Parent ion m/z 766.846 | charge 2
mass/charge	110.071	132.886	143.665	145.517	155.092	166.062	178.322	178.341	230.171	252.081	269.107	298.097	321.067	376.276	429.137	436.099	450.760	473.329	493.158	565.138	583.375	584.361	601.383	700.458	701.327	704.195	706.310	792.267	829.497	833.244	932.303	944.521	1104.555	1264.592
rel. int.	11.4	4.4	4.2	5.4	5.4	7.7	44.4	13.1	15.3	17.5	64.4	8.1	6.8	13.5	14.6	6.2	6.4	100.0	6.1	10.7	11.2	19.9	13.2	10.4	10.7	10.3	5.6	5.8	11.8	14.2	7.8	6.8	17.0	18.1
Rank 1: MHC[Carbamidomethyl]C[Carbamidomethyl]DEVQPK[TMT6plex] (99%)
Modified residues: carbamidomethylation on C3, carbamidomethylation on C4 and a TMT 6/10/11-plex tag on K10; Elemental formula: C59[13C]4H102N17[15N]O20S3; Share of listed intensity explained: 76%; Residues the ladder does not order: none
Annotated peaks:
| m/z | ion |
|---|---|
| 473.33 | y2 |
| 269.11 | b2 |
| 584.36 | y3-NH3 |
| 1264.59 | y8 |
| 1104.56 | y7 |
| 230.17 | tag ion |
| 429.14 | b3 |
| 833.24 | b6 |
| 376.28 | y1 |
| 601.38 | y3 |
| 829.50 | y5 |
| 110.07 | Imm-H |
| 583.38 | y3-H2O |
| 565.14 | int. C[Carbamidomethyl]C[Carbamidomethyl]DE |
| 701.33 | y9 2+ |
| 700.46 | y4 |
| 704.20 | b5 |
| 298.10 | int. HC[Carbamidomethyl] |
| 932.30 | b7 |
| 321.07 | int. C[Carbamidomethyl]C[Carbamidomethyl] |
| 944.52 | y6 |
| 436.10 | int. C[Carbamidomethyl]C[Carbamidomethyl]D |

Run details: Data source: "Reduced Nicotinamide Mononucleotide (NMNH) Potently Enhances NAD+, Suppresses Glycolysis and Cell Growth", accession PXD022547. The sample was taken from Homo sapiens. Conditions of this sample: material: cultured cells. enzyme=trypsin. Fragmentation by HCD; spectra measured on Orbitrap Fusion Lumos.